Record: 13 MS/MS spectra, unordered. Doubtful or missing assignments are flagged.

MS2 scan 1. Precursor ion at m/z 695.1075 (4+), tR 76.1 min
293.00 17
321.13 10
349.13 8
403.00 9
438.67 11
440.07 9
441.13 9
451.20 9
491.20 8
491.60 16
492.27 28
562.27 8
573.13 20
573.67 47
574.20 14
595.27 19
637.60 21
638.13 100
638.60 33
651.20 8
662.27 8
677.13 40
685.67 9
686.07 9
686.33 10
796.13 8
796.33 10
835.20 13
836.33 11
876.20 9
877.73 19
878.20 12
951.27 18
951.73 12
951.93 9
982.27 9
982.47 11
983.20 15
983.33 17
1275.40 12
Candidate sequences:
#1 [TMTpro]-EQQN[Deamidated]AFYEILHLPNLTEEQR 0.30
#2 [TMTpro]-EQQ[Deamidated]NAFYEILHLPNLTEEQR 0.15
Peaks accounted for under the best match:
  662.27 y5
  796.33 y13^2
  878.20 y14^2
  951.73 y15^2
  562.27 b2

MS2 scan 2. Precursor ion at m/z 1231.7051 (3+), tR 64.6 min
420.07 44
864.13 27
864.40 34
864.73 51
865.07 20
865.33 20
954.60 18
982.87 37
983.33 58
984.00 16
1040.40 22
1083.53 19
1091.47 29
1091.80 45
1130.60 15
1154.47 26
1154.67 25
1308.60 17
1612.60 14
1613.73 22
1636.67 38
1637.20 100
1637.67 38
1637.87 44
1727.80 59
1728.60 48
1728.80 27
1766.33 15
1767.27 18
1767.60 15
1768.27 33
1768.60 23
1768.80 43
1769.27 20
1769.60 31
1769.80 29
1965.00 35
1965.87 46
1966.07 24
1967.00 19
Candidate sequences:
#1 [TMTpro]-N[Deamidated]GFIQSLK[TMTpro]DDPSQSANLLAEAK[TMTpro]K[TMTpro] at M+1 0.55
Peaks accounted for:
  954.60 y3
  1083.53 y4
  1154.47 y5
  1965.00 y13
  983.33 y13^2
  1040.40 y14^2
  1637.20 y22^2
  1091.80 y22^3
  420.07 b1
  1727.80 b10
  864.73 b10^2
  1728.60 b10+i
  1965.87 y13+i

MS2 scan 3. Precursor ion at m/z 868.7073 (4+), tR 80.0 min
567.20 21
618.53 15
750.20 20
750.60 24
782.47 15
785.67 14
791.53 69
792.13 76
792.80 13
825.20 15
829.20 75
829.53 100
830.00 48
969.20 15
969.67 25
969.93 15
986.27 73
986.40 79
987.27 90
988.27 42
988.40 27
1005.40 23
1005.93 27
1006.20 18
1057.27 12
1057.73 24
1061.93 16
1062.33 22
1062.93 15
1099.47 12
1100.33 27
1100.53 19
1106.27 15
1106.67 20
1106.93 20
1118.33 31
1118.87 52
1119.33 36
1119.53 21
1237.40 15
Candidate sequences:
#1 [TMTpro]-FN[Deamidated]K[TMTpro]EQQN[Deamidated]AFYEILHLPNLTEEQR 0.40
#2 [TMTpro]-FN[Deamidated]K[TMTpro]EQQ[Deamidated]NAFYEILHLPNLTEEQR 0.15
#3 [TMTpro]-FN[Deamidated]K[TMTpro]EQ[Deamidated]QNAFYEILHLPNLTEEQR 0.15
#4 [TMTpro]-FNK[TMTpro]EQQ[Deamidated]N[Deamidated]AFYEILHLPNLTEEQR 0.05
Peaks accounted for under the best match:
  986.40 y8
  1099.47 y9
  987.27 y16^2
  1237.40 y20^2
  825.20 y20^3
  567.20 b2
  750.60 b7^2
  1005.93 b11^2
  1062.33 b12^2
  1118.87 b13^2
  829.53 b15^3
  1057.27 b21^3
  969.20 y21^3 or y8-NH3

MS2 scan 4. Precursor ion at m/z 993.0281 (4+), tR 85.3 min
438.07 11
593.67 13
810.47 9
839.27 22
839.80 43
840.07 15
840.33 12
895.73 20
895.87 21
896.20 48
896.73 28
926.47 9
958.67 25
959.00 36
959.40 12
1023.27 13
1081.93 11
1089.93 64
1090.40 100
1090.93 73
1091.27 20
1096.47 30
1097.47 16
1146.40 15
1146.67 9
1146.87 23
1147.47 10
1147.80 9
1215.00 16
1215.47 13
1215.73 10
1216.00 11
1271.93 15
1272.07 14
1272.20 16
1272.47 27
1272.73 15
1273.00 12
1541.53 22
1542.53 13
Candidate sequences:
#1 [TMTpro]-EQQNAFYEILHLPNLTEEQRN[Deamidated]GFIQSLK[TMTpro] 0.30
#2 [TMTpro]-EQQN[Deamidated]AFYEILHLPNLTEEQRNGFIQSLK[TMTpro] 0.05
Peaks accounted for under the best match:
  1096.47 y7
  1090.40 y16^2
  1146.87 y17^2
  1215.00 y18^2
  810.47 y18^3
  1272.20 y19^2
  839.80 b11^2
  896.20 b12^2
  958.67 b21^3
  1097.47 y7+i

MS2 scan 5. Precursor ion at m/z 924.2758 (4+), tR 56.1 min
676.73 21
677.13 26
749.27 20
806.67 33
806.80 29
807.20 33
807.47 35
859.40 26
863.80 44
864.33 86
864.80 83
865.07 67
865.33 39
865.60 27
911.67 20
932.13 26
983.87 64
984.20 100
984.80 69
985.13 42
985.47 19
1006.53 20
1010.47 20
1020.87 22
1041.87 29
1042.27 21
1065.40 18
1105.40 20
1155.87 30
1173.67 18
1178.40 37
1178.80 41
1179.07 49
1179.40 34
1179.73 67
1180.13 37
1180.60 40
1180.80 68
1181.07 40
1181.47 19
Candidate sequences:
#1 [TMTpro]-N[Deamidated]GFIQSLK[TMTpro]DDPSQSTNVLGEAK[TMTpro]K[TMTpro] 0.45
#2 [TMTpro]-NGFIQ[Deamidated]SLK[TMTpro]DDPSQSTNVLGEAK[TMTpro]K[TMTpro] 0.05
Peaks accounted for under the best match:
  677.13 y7^2
  984.20 y13^2
  1041.87 y14^2
  1065.40 b7
  749.27 b8^2
  806.80 b9^2
  864.33 b10^2
  1020.87 b13^2

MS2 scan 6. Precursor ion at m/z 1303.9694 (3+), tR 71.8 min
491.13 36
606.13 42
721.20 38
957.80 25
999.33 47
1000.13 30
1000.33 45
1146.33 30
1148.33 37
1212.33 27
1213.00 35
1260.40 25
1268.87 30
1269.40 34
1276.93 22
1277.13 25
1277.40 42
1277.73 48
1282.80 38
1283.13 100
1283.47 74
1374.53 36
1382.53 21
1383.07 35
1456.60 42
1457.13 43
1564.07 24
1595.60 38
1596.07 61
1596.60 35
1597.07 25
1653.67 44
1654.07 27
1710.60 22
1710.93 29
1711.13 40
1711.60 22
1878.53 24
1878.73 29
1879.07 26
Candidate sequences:
#1 [TMTpro]-ADN[Deamidated]N[Deamidated]FNK[TMTpro]EQQNAFYEILNM[Oxidation]PNLNEEQR 0.40
#2 [TMTpro]-ADN[Deamidated]NFNK[TMTpro]EQQN[Deamidated]AFYEILNM[Oxidation]PNLNEEQR 0.05
Peaks accounted for under the best match:
  999.33 y8
  1146.33 y9
  1260.40 y10
  1595.60 y23^2
  1710.60 y25^2
  491.13 b2
  606.13 b3
  721.20 b4
  957.80 b11^2
  1148.33 b14^2
  1213.00 b15^2
  1269.40 b16^2
  1383.07 b18^2
  1456.60 b19^2
  1653.67 b9-H2O

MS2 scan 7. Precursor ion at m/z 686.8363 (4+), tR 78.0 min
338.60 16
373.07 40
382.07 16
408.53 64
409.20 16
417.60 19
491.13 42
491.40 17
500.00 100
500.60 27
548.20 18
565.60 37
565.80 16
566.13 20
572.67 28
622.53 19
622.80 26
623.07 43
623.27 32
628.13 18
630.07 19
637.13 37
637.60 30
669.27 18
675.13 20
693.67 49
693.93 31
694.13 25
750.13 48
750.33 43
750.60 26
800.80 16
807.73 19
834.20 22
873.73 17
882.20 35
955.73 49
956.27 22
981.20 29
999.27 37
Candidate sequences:
#1 [TMTpro]-DQQSAFYEILN[Deamidated]MPNLNEEQR 0.70
#2 [TMTpro]-DQQSAFYEILNMPNLNEEQR at M+1 0.10
Peaks accounted for under the best match:
  675.13 y5
  999.27 y8
  565.60 y9^2
  623.07 y10^2
  800.80 y13^2
  882.20 y14^2
  955.73 y15^2
  548.20 b2
  834.20 b5
  750.13 b10^2
  807.73 b11^2
  981.20 b6 or y8-H2O

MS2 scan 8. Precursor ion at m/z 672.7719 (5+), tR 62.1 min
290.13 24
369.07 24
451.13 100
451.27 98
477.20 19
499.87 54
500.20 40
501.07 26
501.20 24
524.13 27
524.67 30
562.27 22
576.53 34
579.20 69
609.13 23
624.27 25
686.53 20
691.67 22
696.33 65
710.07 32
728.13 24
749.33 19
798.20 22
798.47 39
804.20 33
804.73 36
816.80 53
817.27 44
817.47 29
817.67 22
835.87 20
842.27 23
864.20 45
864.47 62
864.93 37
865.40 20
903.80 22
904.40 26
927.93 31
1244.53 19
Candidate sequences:
#1 [TMTpro]-N[Deamidated]GFIQSLK[TMTpro]DDPSQSANVLGEAQK[TMTpro] 0.75
Peaks accounted for:
  451.13 y1
  579.20 y2
  290.13 y2^2
  816.80 y13^2
  477.20 b2
  624.27 b3
  369.07 b4^2
  749.33 b8^2
  864.47 b10^2
  562.27 y2-NH3
  904.40 b11-NH3^2 or b11-H2O^2

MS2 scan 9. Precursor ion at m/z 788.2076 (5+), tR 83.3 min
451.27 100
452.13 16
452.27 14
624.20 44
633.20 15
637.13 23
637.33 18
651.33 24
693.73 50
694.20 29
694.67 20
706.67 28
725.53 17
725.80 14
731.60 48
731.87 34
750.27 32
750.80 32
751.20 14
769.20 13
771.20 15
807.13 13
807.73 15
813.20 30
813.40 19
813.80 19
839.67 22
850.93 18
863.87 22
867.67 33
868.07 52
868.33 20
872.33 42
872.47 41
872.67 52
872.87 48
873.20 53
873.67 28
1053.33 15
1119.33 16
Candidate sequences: none found

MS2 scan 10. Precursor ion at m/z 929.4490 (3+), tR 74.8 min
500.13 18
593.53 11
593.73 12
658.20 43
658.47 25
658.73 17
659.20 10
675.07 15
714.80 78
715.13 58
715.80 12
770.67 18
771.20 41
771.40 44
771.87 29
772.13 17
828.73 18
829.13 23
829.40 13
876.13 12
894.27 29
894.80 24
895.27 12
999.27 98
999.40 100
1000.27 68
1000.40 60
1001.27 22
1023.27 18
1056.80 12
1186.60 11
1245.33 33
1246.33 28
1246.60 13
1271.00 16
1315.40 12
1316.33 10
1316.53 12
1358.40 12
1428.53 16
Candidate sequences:
#1 [TMTpro]-EQQN[Deamidated]AFYEILN[Deamidated]MPNLNEEQR 0.40
#2 [TMTpro]-EQ[Deamidated]QNAFYEILN[Deamidated]MPNLNEEQR 0.15
#3 [TMTpro]-EQQ[Deamidated]NAFYEILN[Deamidated]MPNLNEEQR 0.15
Peaks accounted for under the best match:
  675.07 y5
  999.40 y8
  500.13 y8^2
  1245.33 y10
  1358.40 y11
  876.13 b5
  1023.27 b6
  593.73 b7^2
  1315.40 b8
  1428.53 b9
  714.80 b9^2
  771.40 b10^2
  829.13 b11^2
  894.27 b12^2
  1056.80 b15^2
  1000.27 y8+i
  1246.33 y10+i
  1316.33 b8+i

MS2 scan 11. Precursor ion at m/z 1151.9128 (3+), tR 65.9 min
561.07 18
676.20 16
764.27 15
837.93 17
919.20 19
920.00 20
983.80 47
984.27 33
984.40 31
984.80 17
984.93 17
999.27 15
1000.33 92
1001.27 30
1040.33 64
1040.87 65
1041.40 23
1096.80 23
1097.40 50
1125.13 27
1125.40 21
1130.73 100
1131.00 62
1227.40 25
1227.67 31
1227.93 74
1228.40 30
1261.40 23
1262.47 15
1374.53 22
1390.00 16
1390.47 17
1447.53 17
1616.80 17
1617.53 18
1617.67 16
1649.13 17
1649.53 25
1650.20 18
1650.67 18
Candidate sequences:
#1 [TMTpro]-FNK[TMTpro]DQQSAFYEILNM[Oxidation]PNLN[Deamidated]EEQR 0.80
#2 [TMTpro]-FNK[TMTpro]DQQSAFYEILNM[Oxidation]PNLNEEQ[Deamidated]R 0.10
#3 [TMTpro]-FNK[TMTpro]DQQSAFYEILNM[Oxidation]PN[Deamidated]LNEEQR 0.05
Peaks accounted for under the best match:
  561.07 y4
  676.20 y5
  1000.33 y8
  1261.40 y10
  1374.53 y11
  1616.80 y13
  999.27 y16^2
  1228.40 y20^2
  764.27 b8^2
  837.93 b9^2
  983.80 b11^2
  1040.87 b12^2
  1097.40 b13^2
  1227.93 b15^2
  1390.00 b18^2
  1447.53 b19^2
  1001.27 y8+i
  1262.47 y10+i

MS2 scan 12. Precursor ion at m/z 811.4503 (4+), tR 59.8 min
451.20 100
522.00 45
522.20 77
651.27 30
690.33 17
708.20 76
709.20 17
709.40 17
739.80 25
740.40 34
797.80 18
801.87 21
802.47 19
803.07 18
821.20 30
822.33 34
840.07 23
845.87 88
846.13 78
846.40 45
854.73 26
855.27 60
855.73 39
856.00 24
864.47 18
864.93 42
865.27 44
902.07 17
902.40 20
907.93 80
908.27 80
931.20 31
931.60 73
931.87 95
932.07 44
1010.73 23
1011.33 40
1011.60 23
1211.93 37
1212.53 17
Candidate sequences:
#1 [TMTpro]-NGFIQS[Dehydrated]LK[TMTpro]DDPSQSTNVLGEAK[TMTpro] 0.25
Peaks accounted for:
  451.20 y1
  522.20 y2
  651.27 y3
  708.20 y4
  821.20 y5
  864.47 b5
  739.80 b8^2
  797.80 b9^2
  854.73 b10^2
  1011.33 b13^2
  1211.93 b17^2
  690.33 y4-H2O
  902.40 y6-H2O
  709.20 y4+i

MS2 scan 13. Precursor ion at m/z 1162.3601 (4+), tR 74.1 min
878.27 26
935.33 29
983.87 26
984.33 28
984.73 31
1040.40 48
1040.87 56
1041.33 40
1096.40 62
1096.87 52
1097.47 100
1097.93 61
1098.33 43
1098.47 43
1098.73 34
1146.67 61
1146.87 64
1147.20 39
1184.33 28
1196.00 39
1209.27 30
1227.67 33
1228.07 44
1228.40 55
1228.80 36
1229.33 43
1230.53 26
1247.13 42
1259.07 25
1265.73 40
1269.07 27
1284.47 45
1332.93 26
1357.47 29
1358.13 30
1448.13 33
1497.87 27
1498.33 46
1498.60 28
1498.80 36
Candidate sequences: unknown

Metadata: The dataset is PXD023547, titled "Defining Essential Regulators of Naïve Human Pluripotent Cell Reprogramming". The sample analysed here came from Homo sapiens. Experimental condition: material: pluripotent stem cell chromatin; extract: anti-PCGF3+5 chromatin immunoprecipitation (RIME). For digestion, trypsin was used. Acquisition details: instrument Orbitrap Fusion Lumos, fragmentation CID. Fragment masses are of low resolution, good to about 0.5 m/z.